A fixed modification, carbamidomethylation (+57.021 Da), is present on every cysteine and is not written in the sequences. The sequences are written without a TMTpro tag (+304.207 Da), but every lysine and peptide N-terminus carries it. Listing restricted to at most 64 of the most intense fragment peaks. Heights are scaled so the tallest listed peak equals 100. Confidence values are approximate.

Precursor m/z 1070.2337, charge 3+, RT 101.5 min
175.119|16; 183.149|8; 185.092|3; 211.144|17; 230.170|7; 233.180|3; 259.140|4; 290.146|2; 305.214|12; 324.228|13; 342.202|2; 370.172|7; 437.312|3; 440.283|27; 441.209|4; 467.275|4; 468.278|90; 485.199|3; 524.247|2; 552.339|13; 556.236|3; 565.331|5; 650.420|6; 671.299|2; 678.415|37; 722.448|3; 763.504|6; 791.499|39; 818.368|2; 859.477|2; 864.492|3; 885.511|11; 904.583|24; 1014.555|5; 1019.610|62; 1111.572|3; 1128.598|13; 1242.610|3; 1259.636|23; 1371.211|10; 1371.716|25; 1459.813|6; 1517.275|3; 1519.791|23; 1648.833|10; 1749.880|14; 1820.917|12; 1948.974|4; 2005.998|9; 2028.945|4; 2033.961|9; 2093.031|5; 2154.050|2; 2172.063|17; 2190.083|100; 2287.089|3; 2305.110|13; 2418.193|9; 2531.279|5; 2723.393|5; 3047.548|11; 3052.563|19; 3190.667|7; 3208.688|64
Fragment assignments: y16 at 2190.083, b1 at 468.278, p at 3208.688, b6 at 1019.610, b4 at 791.499, b3 at 678.415, a1 at 440.283, y21^2 isotope at 1371.716, b5 at 904.583, y9 at 1519.791, y7 at 1259.636, PL internal at 211.144, y16-H2O at 2172.063, y1 at 175.119, y11 at 1749.880, PLI internal at 324.228, y6 at 1128.598, PLIID internal at 552.339, y17 at 2305.110, y12 at 1820.917, whole tag at 305.214, y4 at 885.511, y21^2 at 1371.211, y10 at 1648.833, y18 at 2418.193, y14 at 2005.998, PL-CO internal at 183.149, PSGQ internal at 370.172, a3 at 650.420, a4 at 763.504, b11 at 1459.813, y19 at 2531.279, y15 at 2093.031, y5 at 1014.555, y21-H2O at 2723.393, b2 at 565.331, y13 at 1948.974, PSGQA internal at 441.209, y17-H2O at 2287.089, y3 at 722.448, y6-NH3 at 1111.572, y7-NH3 at 1242.610, PS internal at 185.092, PLII internal at 437.312, y2 at 290.146, IID internal at 342.202
Assignment: YPLIIDPSGQATEFIMNEYKDR (prob. 0.99)
Mods: only the fixed ones
Elemental formula: C133[13C]14H228N30[15N]4O43S
Calculated monoisotopic mass: 3207.6771 Da
Share of listed intensity explained: 90%
Cleavages seen: 20 of 21
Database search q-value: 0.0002
Order not fixed by the main ion series: F14-I15

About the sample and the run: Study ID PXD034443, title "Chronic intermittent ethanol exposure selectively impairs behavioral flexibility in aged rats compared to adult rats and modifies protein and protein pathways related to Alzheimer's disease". The sample under study is from Rattus norvegicus. The peptides result from digestion with trypsin. Mass spectrometer used: Q Exactive HF.